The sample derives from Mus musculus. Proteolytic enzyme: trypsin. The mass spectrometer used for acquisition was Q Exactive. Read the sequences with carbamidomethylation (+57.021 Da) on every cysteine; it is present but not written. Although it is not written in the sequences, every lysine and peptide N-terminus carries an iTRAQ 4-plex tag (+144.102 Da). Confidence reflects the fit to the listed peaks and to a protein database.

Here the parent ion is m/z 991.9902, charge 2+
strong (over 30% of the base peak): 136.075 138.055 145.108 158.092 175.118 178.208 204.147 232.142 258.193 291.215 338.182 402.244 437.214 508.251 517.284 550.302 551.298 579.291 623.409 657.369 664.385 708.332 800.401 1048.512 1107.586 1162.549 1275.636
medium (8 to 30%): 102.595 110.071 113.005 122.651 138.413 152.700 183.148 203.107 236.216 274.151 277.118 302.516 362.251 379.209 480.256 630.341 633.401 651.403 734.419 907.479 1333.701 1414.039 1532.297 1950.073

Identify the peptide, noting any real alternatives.
SFEAEINYNNPLGTGGR, probability 99%

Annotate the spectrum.
| m/z | ion |
|---|---|
| 136.075 | immonium Y |
| 145.108 | cleaved tag |
| 158.092 | y1-NH3 |
| 175.118 | y1 |
| 204.147 | a1 |
| 232.142 | b1 |
| 379.209 | b2 |
| 480.256 | a3 |
| 508.251 | b3 |
| 579.291 | b4 |
| 657.369 | y7 |
| 708.332 | b5 |
| 1048.512 | y10 |
| 1162.549 | y11 |
| 1275.636 | y12 |

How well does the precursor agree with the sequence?
The error is +2.2 ppm, given a calculated m/z of 991.9881.